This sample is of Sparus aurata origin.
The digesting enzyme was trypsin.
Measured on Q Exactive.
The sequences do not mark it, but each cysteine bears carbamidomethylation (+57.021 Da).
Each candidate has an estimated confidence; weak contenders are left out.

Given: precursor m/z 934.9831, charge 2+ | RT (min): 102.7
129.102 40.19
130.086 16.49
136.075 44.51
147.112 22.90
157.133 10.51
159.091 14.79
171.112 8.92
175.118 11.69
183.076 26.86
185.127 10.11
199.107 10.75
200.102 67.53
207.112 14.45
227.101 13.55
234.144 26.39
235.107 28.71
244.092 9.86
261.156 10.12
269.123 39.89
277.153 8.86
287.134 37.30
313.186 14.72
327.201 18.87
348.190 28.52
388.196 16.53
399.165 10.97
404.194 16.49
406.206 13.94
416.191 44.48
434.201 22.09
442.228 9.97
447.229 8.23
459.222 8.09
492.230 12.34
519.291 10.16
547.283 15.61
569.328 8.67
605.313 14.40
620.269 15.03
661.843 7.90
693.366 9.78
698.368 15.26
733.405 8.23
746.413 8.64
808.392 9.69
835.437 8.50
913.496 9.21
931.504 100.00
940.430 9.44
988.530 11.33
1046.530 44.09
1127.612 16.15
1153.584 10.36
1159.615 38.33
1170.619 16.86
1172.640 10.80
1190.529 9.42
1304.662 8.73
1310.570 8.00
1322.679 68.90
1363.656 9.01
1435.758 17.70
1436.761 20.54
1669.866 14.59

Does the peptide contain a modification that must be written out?
None.

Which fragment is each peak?
y1 at 147.112 | y2 at 234.144 | y4 at 492.230 | y5 at 605.313 | y6 at 733.405 | y8 at 931.504 | y9 at 1046.530 | y10 at 1159.615 | y11 at 1322.679 | y11^2 at 661.843 | y12 at 1435.758 | y14 at 1669.866 | y14^2 at 835.437 | b2 at 200.102 | b3 at 287.134 | b4 at 434.201 | b5 at 547.283 | y1-H2O at 129.102 | y1-NH3 at 130.086 | y8-H2O at 913.496 | y11-H2O at 1304.662 | b2-NH3 at 183.076 | b3-H2O at 269.123 | b4-H2O at 416.191 | a4 at 406.206 | a5 at 519.291 | internal PT-CO at 171.112 | internal PT at 199.107 | internal SF-CO at 207.112 | internal SF at 235.107 | internal IY at 277.153 | internal PTK at 327.201 | internal SFI at 348.190 | internal DPTK at 442.228 | internal PTKIE at 569.328 | internal PTKIEE at 698.368 | Imm-Y at 136.075 | y12+i at 1436.761

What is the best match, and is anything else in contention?
AQSFIYIDPTKIEESK
Probability correct: 99%

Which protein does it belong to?
Alpha-2-macroglobulin-like (LOC115574604, A0A671U9S6), residues 1050 to 1065; it is shared, with other genes numbering 2.